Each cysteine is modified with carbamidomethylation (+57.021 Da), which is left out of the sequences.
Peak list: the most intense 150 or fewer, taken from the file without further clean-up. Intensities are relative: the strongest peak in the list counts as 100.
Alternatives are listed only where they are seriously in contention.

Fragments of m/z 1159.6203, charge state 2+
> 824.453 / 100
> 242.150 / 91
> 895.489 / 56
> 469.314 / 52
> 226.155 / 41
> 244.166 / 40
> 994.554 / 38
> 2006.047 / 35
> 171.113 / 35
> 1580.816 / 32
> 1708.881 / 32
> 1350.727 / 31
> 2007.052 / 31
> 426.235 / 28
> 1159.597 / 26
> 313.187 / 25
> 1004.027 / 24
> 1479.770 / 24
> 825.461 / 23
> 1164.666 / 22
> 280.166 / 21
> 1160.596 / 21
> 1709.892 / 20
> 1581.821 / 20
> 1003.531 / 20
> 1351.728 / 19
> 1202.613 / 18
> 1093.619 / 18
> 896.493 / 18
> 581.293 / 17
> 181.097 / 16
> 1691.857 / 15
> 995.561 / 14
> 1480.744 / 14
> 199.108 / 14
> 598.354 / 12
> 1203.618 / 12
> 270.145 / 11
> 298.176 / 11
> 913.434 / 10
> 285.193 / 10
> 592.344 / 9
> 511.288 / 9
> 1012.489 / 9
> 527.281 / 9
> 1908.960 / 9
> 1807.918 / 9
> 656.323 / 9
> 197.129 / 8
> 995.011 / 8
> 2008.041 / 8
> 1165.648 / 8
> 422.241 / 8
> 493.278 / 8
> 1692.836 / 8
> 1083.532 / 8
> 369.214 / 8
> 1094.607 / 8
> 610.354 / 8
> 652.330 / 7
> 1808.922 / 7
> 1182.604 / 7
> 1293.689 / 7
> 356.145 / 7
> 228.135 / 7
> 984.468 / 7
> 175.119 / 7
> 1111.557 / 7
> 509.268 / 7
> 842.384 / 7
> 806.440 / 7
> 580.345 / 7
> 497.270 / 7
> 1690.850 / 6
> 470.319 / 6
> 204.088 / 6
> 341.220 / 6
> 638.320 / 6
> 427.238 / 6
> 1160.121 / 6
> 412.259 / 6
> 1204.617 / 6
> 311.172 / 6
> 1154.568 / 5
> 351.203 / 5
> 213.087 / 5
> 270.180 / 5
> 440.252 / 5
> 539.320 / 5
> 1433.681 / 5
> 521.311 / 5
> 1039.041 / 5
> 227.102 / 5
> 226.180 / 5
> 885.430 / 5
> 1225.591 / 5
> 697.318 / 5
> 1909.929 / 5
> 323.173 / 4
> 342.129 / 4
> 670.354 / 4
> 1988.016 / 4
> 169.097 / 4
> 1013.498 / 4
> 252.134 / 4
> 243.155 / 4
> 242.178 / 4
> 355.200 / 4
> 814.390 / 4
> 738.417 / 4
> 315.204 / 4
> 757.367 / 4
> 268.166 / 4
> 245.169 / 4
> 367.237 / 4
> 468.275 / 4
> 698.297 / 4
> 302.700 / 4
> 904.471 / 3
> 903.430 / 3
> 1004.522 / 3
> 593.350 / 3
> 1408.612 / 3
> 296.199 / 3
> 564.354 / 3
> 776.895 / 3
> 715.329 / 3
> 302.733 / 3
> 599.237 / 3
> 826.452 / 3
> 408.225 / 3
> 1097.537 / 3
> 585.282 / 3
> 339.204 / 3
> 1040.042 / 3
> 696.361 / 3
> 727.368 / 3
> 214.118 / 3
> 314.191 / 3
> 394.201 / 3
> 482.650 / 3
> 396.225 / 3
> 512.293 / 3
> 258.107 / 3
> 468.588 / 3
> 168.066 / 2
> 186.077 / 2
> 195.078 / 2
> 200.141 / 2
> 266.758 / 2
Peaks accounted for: 169.10 internal AP | 171.11 b2 | 181.10 internal PT-H2O | 199.11 internal PT | 200.14 internal VQ-CO | 226.16 y2-H2O | 227.10 internal PE | 228.14 internal VQ | 242.15 b3 | 243.16 b3 isotope | 244.17 y2 | 245.17 y2 isotope | 252.13 internal APT-H2O | 258.11 internal GEA | 268.17 internal VAP | 270.15 internal APT | 270.18 internal AVV | 280.17 internal PTV-H2O | 285.19 a4 | 298.18 internal PTV | 313.19 b4 | 314.19 b4 isotope | 339.20 internal VAAP | 341.22 internal AVVA | 355.20 internal EPK | 356.15 internal PEE | 367.24 internal VVAP | 369.21 internal APTV | 426.24 internal PTVQ | 427.24 internal PTVQ isotope | 469.31 y4 | 470.32 y4 isotope | 493.28 b6-H2O | 511.29 b6 | 512.29 b6 isotope | 527.28 internal PTVQT | 580.35 y5-H2O | 581.29 internal PEEPK | 592.34 b7-H2O | 593.35 b7-H2O isotope | 598.35 y5 | 610.35 b7 | 656.32 internal PTVQTE | 738.42 b8 | 806.44 y7-H2O | 824.45 y7 | 825.46 y7 isotope | 895.49 y8 | 896.49 y8 isotope | 904.47 y17^2+ | 994.55 y9 | 995.01 y19-NH3^2+ | 995.56 y9 isotope | 1003.53 y19^2+ | 1004.03 y19^2+ isotope | 1004.52 y19^2+ 2nd isotope | 1039.04 y20^2+ | 1093.62 y10 | 1154.57 b12 | 1164.67 y11 | 1225.59 b13 | 1293.69 y12 | 1350.73 y13 | 1351.73 y13 isotope | 1479.77 y14 | 1580.82 y15 | 1581.82 y15 isotope | 1690.85 y16-H2O | 1691.86 y16-NH3 | 1708.88 y16 | 1709.89 y16 isotope | 1807.92 y17 | 1808.92 y17 isotope | 1908.96 y18 | 1988.02 y19-H2O | 2006.05 y19 | 2007.05 y19 isotope | 2008.04 y19 2nd isotope
Top hit: AVAAPTVQTEGEAVVAPEEPKPK
P(correct): 0.99
Chemical formula: C102H168N26O35
Calculated mass: 2317.2165 Da
Error: +4.1 ppm
Backbone bonds with an ion: 18 of 22
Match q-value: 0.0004
Protein: Caveolin-1 (cav-1, Q94051)
Protein positions: 19-41
Observed mass: 2317.226 Da
Residues whose order the peaks leave open: A1-V2, P17-E18, P20-K21, P22-K23

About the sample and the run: Species listed for the study: Caenorhabditis elegans and Homo sapiens. The proteins were cleaved with trypsin. Instrument: Q Exactive HF, HCD.